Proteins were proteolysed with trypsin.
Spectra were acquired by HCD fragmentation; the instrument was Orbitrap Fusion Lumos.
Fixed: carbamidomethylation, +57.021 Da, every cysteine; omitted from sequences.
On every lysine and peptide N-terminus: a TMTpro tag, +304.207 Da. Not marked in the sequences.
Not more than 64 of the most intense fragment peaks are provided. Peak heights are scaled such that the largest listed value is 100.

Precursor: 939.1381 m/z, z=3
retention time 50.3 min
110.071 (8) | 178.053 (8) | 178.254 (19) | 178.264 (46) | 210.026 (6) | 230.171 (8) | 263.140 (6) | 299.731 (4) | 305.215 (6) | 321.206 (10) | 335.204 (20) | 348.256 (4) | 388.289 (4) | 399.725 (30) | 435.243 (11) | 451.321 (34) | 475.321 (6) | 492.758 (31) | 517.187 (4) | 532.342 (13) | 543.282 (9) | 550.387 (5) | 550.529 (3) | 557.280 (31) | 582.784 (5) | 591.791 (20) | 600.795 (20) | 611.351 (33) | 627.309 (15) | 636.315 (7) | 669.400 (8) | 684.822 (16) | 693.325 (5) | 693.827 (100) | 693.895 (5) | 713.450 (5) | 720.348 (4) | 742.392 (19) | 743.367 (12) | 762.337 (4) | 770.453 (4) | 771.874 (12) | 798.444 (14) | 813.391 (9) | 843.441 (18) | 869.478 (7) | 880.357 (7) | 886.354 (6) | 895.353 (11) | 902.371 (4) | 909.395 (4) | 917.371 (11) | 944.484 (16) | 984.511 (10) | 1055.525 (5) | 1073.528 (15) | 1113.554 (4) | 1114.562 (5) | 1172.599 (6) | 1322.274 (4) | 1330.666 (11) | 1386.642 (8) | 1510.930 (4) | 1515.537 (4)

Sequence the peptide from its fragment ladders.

Neutral precursor mass: 2814.392 Da, from m/z 939.1381 at charge 3+.

y series, C-terminal residue first, counted from water plus a proton (19.018):
y1 451.321: +432.303 = K(+304.21)
y2 611.351: +160.030 = C(+57.02)
y3 742.392: +131.041 = M
y4 843.441: +101.049 = T
y5 944.484: +101.043 = T
y6 1073.528: +129.044 = E
y7 1172.599: +99.071 = V
y9 1330.666: +158.067 = a gap, perhaps A + S, or G + T
Last y -> MH+ (whole peptide): 1484.73 = a gap (residues unknown)

b ions: N-terminus first, starting mass one proton (1.007):
b2 475.321: +474.314 = a gap, perhaps A + V, or G + L/I, after taking off the terminal +304.21
b3 532.342: +57.021 = G
b4 669.400: +137.058 = H
b5 798.444: +129.044 = E
b6 869.478: +71.034 = A
b7 984.511: +115.033 = D
b8 1113.554: +129.043 = E
b? 1386.642: +273.088 = a gap (residues unknown)

From b 1386.642, y 1330.666 and the neutral mass: 99.10 = V

From these steps alone: (474.314 Da)GHEADE(273.088 Da)V(158.067 Da)VETTMCK.

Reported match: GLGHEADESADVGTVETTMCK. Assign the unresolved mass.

(tmtpro)-GL weighs 474.313, for the gap of 474.314.
SAD weighs 273.096, for the gap of 273.088.
GT weighs 158.069, for the gap of 158.067.
Total: 2814.366 Da calculated, 2814.392 Da from the precursor.

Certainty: highly likely
Marked peaks: 693.827 is b11^2, 451.321 is y1, 611.351 is y2, 492.758 is b7^2, 557.280 is b8^2, 399.725 is b5^2, 591.791 is b9-H2O^2, 600.795 is b9^2, 335.204 is b4^2, 742.392 is y3, 843.441 is y4, 684.822 is b11-H2O^2, 944.484 is y5, 1073.528 is y6, 627.309 is b10-H2O^2, 798.444 is b5, 532.342 is b3, 743.367 is b12^2, 771.874 is b13^2, 1330.666 is y9, 435.243 is b6^2, 984.511 is b7, 813.391 is b14-H2O^2, 1386.642 is b11, 669.400 is b4, 110.071 is Imm-H, 869.478 is b6, 636.315 is b10^2, 475.321 is b2, 1172.599 is y7, 305.215 is cleaved tag, 1055.525 is y6-H2O, 1114.562 is b8+i, 1113.554 is b8, 770.453 is a5